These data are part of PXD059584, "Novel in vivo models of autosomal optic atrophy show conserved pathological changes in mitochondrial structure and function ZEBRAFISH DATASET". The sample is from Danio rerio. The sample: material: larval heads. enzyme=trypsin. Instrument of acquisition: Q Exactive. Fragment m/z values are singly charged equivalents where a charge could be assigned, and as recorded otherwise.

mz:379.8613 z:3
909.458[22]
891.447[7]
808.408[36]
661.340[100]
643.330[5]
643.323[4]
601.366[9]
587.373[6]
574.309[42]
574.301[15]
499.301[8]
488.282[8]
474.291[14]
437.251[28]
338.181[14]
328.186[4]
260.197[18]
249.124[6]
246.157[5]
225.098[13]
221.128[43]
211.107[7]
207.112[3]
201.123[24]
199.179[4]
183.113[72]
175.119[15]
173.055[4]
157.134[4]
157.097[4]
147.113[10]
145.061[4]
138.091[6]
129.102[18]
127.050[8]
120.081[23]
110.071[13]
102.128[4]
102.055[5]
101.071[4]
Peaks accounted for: 175.119 y1 +R; 338.181 y2 +Y; 437.251 y3 +V; 574.309 y4 +H; 661.340 y5 +S; 808.408 y6 +F; 909.458 y7 +T; 643.330 y5-H2O; 891.447 y7-H2O; 211.107 b2-H2O; 102.055 a1; 201.123 a2; 221.128 int. TF-CO; 225.098 int. SH; 249.124 int. TF; 110.071 imm. H; 120.081 imm. F
Candidate: EVTFSHVYR
Confidence: near certain, 99%
Modifications: none; Error: +0.5 ppm; Organism: Danio rerio